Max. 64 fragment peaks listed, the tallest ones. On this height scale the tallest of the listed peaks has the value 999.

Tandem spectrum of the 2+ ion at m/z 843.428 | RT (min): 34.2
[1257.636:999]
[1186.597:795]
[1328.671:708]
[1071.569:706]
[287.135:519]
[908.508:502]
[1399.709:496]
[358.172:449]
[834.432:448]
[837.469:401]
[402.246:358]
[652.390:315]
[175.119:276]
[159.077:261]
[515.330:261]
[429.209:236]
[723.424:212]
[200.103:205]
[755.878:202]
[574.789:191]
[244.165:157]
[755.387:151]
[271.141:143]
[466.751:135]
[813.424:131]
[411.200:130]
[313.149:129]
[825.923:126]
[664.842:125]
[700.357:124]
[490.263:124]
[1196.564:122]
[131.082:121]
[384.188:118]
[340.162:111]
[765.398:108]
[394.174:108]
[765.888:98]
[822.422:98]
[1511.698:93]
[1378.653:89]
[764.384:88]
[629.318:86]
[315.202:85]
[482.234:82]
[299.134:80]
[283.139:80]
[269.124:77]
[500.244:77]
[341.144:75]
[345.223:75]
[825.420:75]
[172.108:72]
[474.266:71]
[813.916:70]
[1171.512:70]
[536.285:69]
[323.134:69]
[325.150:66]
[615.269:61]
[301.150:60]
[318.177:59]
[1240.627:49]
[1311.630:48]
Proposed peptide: SAQAAADYANAHLGGLR
Match probability: 90%
Backbone bonds with an ion: 14 of 16
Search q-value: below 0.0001
Protein match: Amino acid ABC transporter (FRAAL3532, Q0RJY5)
Protein positions: 90-106
Observed mass: 1684.841 Da
Residues whose order the peaks leave open: S1-A2, G15-L16
Interpreted peaks: 1257.636 is y12; 1186.597 is y11; 1328.671 is y13; 1071.569 is y10; 287.135 is b3; 908.508 is y9; 1399.709 is y14; 358.172 is b4; 837.469 is y8; 402.246 is y4; 652.390 is y6; 175.119 is y1; 159.077 is b2; 515.330 is y5; 429.209 is b5; 723.424 is y7; 200.103 is internal-AQ; 755.878 is y15-17^2; 755.387 is y15-18^2; 271.141 is internal-AQA; 411.200 is b5-18; 664.842 is y13^2; 700.357 is y14^2; 131.082 is a2; 340.162 is b4-18; 764.384 is y15^2; 629.318 is y12^2; 482.234 is b6-18; 269.124 is b3-18; 500.244 is b6; 341.144 is b4-17; 345.223 is y3; 172.108 is internal-AQ-28; 1171.512 is b12; 536.285 is y10^2; 615.269 is b7; 1311.630 is y13-17

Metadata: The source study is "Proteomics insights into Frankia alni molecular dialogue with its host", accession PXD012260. The analysed material came from Frankia alni ACN14a. Sample conditions: strain: ACN14a. Protein cleavage by trypsin. Spectra were acquired on Q Exactive.